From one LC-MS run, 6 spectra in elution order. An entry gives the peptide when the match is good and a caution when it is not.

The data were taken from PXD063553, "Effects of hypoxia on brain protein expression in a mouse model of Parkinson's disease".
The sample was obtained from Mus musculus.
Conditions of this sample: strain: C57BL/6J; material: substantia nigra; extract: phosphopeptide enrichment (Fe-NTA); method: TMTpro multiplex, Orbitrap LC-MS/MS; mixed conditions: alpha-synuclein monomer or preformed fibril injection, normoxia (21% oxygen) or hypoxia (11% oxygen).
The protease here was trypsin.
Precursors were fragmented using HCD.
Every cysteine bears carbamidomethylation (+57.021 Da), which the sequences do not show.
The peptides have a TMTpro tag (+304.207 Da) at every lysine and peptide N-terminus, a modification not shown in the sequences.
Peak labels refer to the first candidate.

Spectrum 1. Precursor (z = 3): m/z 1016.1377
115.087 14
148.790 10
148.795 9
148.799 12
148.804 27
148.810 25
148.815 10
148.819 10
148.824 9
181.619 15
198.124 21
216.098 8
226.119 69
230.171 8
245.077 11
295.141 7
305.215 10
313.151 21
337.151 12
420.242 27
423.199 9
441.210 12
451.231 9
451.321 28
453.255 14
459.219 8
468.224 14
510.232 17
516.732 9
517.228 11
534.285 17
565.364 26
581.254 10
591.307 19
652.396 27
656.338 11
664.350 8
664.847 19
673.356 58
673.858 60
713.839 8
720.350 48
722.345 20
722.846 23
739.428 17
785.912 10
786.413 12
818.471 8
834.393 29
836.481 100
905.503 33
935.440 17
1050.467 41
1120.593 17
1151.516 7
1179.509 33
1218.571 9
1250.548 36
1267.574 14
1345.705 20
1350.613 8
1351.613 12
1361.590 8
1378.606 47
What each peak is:
451.321  y1 +K
565.364  y2 +N
652.396  y3 +S
739.428  y4 +S
836.481  y5 +P
1218.571  y8 +SQS[Phospho]
722.345  y10²⁺ +PQ
420.242  b1 +D
534.285  b3 +GG
591.307  b4 +G
720.350  b5 +E
834.393  b6 +N
935.440  b7 +T
1050.467  b8 +D
1179.509  b9 +E
1250.548  b10 +A
1378.606  b11 +Q
818.471  y5-H2O
905.503  y6-H3PO4
453.255  y6-H3PO4²⁺
1120.593  y8-H3PO4
1345.705  y10-H3PO4
673.356  y10-H3PO4²⁺
785.912  y12-H3PO4²⁺
1361.590  b11-NH3
1151.516  a9
1350.613  a11
198.124  internal QP-CO
216.098  internal NT
226.119  internal QP
245.077  internal DE
295.141  internal PQS-H2O
313.151  internal PQS
441.210  internal QPQS
451.231  internal QPQP
305.215  whole tag
673.858  y10-H3PO4²⁺ 13C
722.846  y10²⁺ 13C
786.413  y12-H3PO4²⁺ 13C
1351.613  a11 13C
Proposed peptide: DGGGENTDEAQPQPQSQS[Phospho]PSSNK
Estimated probability: 99%
Protein: Serine/threonine-protein phosphatase 2A 56 kDa regulatory subunit (Ppp2r5d, Q7TNL5)

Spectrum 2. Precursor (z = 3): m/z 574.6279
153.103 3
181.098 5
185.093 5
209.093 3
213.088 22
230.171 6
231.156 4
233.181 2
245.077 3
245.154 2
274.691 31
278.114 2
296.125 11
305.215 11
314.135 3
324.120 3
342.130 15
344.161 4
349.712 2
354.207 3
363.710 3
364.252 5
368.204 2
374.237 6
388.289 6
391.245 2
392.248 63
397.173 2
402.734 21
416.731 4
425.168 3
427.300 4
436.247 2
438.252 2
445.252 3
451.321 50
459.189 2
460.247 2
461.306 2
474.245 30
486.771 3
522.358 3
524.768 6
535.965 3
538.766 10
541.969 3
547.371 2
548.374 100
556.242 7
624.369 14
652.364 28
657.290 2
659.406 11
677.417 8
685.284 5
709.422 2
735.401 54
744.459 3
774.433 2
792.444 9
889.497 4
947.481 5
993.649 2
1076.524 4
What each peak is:
451.321  y1 +K
548.374  y2 +P
274.691  y2²⁺
677.417  y3 +E
792.444  y4 +D
889.497  y5 +P
445.252  y5²⁺
392.248  b1 +S
652.364  b3 +PY
659.406  y3-H2O
774.433  y4-H2O
436.247  y5-H2O²⁺
486.771  y6-H3PO4²⁺
735.401  b4-H3PO4
947.481  b6-H3PO4
1076.524  b7-H3PO4
364.252  a1
461.306  a2
624.369  a3
541.969  p-H3PO4³⁺
185.093  internal PD-CO
213.088  internal PD
245.077  internal DE
324.120  internal PDE-H2O
342.130  internal PDE
305.215  whole tag
Proposed peptide: SPYT[Phospho]PDEPK
Estimated probability: 99%
Protein: Amyloid-beta A4 precursor protein-binding family A member 1 (Apba1, B2RUJ5)

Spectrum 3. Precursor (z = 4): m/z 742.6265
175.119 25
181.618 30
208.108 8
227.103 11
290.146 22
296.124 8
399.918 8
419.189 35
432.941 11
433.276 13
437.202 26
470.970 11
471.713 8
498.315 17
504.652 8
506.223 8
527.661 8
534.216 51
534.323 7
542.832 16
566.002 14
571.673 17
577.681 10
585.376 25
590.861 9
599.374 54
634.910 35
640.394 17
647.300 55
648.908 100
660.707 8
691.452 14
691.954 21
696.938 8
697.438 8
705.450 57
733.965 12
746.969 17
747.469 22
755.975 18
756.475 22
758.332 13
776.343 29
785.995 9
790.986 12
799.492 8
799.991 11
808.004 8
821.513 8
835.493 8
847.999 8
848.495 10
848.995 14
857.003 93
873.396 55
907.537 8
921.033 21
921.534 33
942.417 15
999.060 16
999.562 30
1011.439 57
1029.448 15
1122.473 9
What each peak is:
175.119  y1 +R
290.146  y2 +D
419.189  y3 +E
534.216  y4 +D
647.300  y5 +I
776.343  y6 +E
873.396  y7 +P
437.202  y7²⁺
942.417  y16²⁺
542.832  b7²⁺
599.374  b8²⁺ +L
399.918  b8³⁺
648.908  b9²⁺ +V
432.941  b9³⁺
705.450  b10²⁺ +L
755.975  b11²⁺ +T
799.492  b12²⁺ +S
857.003  b13²⁺ +D
571.673  b13³⁺
921.033  b14²⁺ +Q
758.332  y6-H2O
471.713  y8-H3PO4²⁺
1029.448  y9-H3PO4
697.438  b3-NH3
534.323  b7-NH3²⁺
590.861  b8-NH3²⁺
640.394  b9-NH3²⁺
696.938  b10-NH3²⁺
746.969  b11-H2O²⁺
847.999  b13-H2O²⁺
848.495  b13-NH3²⁺
999.060  b16-H3PO4²⁺
227.103  internal PE
433.276  b9³⁺ 13C
747.469  b11-H2O²⁺ 13C
756.475  b11²⁺ 13C
799.991  b12²⁺ 13C
848.995  b13-NH3²⁺ 13C
921.534  b14²⁺ 13C
999.562  b16-H3PO4²⁺ 13C
Proposed peptide: RRPTPATLVLTSDQSS[Phospho]PEIDEDR
Estimated probability: 95%
Protein: Protein phosphatase 1 regulatory subunit 1A (Ppp1r1a, Q9ERT9)

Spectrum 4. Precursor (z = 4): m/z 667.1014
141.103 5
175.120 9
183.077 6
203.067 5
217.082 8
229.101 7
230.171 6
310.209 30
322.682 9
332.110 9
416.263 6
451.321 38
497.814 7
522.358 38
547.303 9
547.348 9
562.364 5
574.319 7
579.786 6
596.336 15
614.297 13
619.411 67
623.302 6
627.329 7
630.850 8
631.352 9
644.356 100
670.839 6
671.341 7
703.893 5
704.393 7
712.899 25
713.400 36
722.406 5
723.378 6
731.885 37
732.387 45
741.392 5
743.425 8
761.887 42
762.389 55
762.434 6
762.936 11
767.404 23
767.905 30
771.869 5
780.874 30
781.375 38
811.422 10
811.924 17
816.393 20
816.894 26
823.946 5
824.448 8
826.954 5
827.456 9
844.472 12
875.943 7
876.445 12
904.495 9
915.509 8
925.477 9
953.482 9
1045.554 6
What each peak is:
175.120  y1 +R
416.263  y3 +LQ
547.303  y4 +M
644.356  y5 +P
322.682  y5²⁺
743.425  y6 +V
844.472  y7 +T
915.509  y8 +A
596.336  b5²⁺
761.887  b8²⁺ +SED
811.422  b9²⁺ +V
875.943  b10²⁺ +E
627.329  y5-NH3
497.814  b4-H3PO4²⁺
547.348  b5-H3PO4²⁺
630.850  b6-H2O²⁺
712.899  b8-H3PO4²⁺
762.434  b9-H3PO4²⁺
826.954  b10-H3PO4²⁺
332.110  internal SED
631.352  b6-H2O²⁺ 13C
713.400  b8-H3PO4²⁺ 13C
762.389  b8²⁺ 13C
762.936  b9-H3PO4²⁺ 13C
811.924  b9²⁺ 13C
827.456  b10-H3PO4²⁺ 13C
876.445  b10²⁺ 13C
Proposed peptide: KSS[Phospho]TVSEDVEATVPMLQR
Estimated probability: 50%
Close rivals: KS[Phospho]STVSEDVEATVPMLQR, 35%; KSST[Phospho]VSEDVEATVPMLQR, 15%
Protein: Volume-regulated anion channel subunit LRRC8A (Lrrc8a, Q80WG5)

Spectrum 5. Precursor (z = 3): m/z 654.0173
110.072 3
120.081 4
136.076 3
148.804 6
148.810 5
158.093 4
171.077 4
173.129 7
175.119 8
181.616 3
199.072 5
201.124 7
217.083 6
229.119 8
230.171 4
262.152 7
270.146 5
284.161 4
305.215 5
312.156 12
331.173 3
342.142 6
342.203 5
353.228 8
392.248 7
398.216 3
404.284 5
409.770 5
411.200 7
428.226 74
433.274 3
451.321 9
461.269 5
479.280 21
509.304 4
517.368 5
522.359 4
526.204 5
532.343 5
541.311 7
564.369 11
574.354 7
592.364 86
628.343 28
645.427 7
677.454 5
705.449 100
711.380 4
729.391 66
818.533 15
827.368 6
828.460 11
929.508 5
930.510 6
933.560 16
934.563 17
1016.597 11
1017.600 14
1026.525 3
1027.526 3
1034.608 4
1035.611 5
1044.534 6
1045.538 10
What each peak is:
175.119  y1 +R
262.152  y2 +S
526.204  y4 +PS[Phospho]
827.368  y7 +TSI
392.248  b1 +S
479.280  b2 +S
592.364  b3 +L
705.449  b4 +L
818.533  b5 +L
933.560  b6 +D
1034.608  b7 +T
158.093  y1-NH3
331.173  y3-H3PO4
428.226  y4-H3PO4
541.311  y5-H3PO4
628.343  y6-H3PO4
729.391  y7-H3PO4
828.460  y8-H3PO4
929.508  y9-H3PO4
1044.534  y10-H3PO4
461.269  b2-H2O
574.354  b3-H2O
1016.597  b7-H2O
564.369  a3
677.454  a4
173.129  internal SL-CO
199.072  internal DT-H2O
201.124  internal SL
217.083  internal DT
229.119  internal LD
342.203  internal LLD
305.215  whole tag
934.563  b6 13C
1035.611  b7 13C
Proposed peptide: SSLLLDTVTSIPS[Phospho]SR
Estimated probability: 90%
Close rivals: SSLLLDTVTSIPSS[Phospho]R, 5%
Protein: Microtubule-associated protein 1A (Map1a, Q9QYR6)

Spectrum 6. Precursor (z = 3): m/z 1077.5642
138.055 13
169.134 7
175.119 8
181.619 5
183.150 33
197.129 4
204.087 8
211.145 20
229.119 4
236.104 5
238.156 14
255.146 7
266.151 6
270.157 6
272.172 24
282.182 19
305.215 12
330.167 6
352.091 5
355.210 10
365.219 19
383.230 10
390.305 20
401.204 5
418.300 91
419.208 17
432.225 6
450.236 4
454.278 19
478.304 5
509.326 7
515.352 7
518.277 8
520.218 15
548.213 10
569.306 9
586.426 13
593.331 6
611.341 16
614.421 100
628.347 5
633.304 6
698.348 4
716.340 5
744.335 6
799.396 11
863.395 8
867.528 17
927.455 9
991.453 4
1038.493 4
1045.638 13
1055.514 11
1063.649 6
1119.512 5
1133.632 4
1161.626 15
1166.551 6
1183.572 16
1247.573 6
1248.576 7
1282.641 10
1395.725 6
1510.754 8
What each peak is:
175.119  y1 +R
272.172  y2 +P
419.208  y3 +M[Oxidation]
518.277  y4 +V
633.304  y5 +D
863.395  y7 +TE
991.453  y8 +Q
1119.512  y9 +Q
1247.573  y10 +Q
418.300  b1 +I
515.352  b2 +P
614.421  b3 +V
1161.626  b8
255.146  y2-NH3
355.210  y3-CH4SO
454.278  y4-CH4SO
569.306  y5-CH4SO
698.348  y6-CH4SO
744.335  y6-H2O
799.396  y7-CH4SO
927.455  y8-CH4SO
1055.514  y9-CH4SO
1183.572  y10-CH4SO
1282.641  y11-CH4SO
1395.725  y12-CH4SO
1510.754  y13-CH4SO
867.528  b6-H3PO4
1063.649  b8-H3PO4
390.305  a1
586.426  a3
1133.632  a8
169.134  internal PV-CO
183.150  internal PI-CO
197.129  internal PV
211.145  internal PI
229.119  internal ID
282.182  internal PIA
330.167  internal TID
352.091  internal PSS[Phospho]
383.230  internal PIAT
401.204  internal ATID
478.304  internal PVPIA
548.213  internal PVPSS[Phospho]
611.341  internal PIATID
305.215  whole tag
1248.576  y10 13C
Proposed peptide: IPVPSS[Phospho]PVPIATIDLVQQQTEDVM[Oxidation]PR
Estimated probability: 75%
Close rivals: IPVPS[Phospho]SPVPIATIDLVQQQTEDVM[Oxidation]PR, 25%
Protein: Major facilitator superfamily domain-containing protein 6 (Mfsd6, Q8CBH5)